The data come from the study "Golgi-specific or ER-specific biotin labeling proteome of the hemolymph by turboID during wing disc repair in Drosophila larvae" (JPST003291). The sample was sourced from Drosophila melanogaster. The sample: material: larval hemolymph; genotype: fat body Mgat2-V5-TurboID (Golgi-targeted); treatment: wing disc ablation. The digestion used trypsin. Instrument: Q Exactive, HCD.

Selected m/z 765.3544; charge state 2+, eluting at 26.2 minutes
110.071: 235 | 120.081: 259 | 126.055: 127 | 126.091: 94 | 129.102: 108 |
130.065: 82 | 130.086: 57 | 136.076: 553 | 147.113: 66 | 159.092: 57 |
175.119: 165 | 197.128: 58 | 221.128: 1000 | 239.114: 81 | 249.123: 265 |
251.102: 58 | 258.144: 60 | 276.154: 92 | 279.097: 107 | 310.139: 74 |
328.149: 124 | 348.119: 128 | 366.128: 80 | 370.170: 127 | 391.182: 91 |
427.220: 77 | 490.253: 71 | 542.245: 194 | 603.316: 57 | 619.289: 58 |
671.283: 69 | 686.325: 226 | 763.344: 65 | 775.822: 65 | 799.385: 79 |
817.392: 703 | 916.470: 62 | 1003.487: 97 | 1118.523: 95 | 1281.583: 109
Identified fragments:
147.11  y1 +K
276.15  y2 +E
391.18  y3 +D
490.25  y4 +V
619.29  y5 +E
817.39  y7 +PT
916.47  y8 +V
1003.49  y9 +S
1118.52  y10 +D
1281.58  y11 +Y
249.12  b2 +TF
129.10  y1-H2O
130.09  y1-NH3
258.14  y2-H2O
799.39  y7-H2O
221.13  a2
197.13  int. VP
251.10  int. YD-CO
279.10  int. YD
310.14  int. PTE-H2O
328.15  int. PTE
348.12  int. YDS-H2O
366.13  int. YDS
427.22  int. VPTE
542.25  int. PTEVD
671.28  int. PTEVDE
120.08  immonium F
136.08  immonium Y
Proposed peptide: TFYDSVPTEVDEK (prob. 0.99)
Modifications: none; Chemical formula: C68H100N14O26; Calculated mass: 1528.6933 Da; Share of listed intensity explained: 78%; Bond coverage: 10 of 12; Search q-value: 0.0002; Stretches of unproven order: T1-F2, P7-T8